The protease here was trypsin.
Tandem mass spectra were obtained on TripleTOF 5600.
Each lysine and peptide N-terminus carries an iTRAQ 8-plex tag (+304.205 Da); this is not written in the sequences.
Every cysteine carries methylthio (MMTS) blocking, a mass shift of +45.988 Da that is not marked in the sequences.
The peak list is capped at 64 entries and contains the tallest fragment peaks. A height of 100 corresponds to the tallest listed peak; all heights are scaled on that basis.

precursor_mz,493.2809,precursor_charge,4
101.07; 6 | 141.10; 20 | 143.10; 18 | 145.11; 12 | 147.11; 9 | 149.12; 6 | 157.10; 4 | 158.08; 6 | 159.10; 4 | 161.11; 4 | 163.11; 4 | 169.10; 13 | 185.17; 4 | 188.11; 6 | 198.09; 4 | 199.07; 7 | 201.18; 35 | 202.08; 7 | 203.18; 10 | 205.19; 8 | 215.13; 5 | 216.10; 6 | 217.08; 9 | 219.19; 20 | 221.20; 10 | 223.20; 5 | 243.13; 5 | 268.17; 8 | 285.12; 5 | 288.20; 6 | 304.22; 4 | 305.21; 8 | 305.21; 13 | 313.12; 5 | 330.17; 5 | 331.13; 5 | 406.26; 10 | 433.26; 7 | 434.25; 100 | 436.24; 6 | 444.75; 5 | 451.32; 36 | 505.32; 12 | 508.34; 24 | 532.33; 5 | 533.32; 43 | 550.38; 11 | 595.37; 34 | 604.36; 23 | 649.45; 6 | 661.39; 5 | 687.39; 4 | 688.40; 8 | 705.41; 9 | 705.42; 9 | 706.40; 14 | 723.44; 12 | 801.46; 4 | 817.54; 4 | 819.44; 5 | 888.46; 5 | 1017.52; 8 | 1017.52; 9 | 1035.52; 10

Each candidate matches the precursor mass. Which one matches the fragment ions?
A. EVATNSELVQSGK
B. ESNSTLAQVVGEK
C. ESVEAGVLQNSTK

Candidate A, EVATNSELVQSGK.

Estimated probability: 99%
Ion assignments: {"202.08": "internal-NS", "243.13": "internal-EL", "305.21": "cleaved tag", "330.17": "internal-SEL", "406.26": "a1", "434.25": "b1", "451.32": "y1", "505.32": "a2", "508.34": "y2", "533.32": "b2", "595.37": "y3", "604.36": "b3", "687.39": "b4-H2O", "705.41": "b4", "705.42": "y4-H2O", "706.40": "y4-NH3", "723.44": "y4", "801.46": "b5-H2O", "819.44": "b5", "888.46": "b6-H2O", "1017.52": "b7-H2O", "1035.52": "b7"}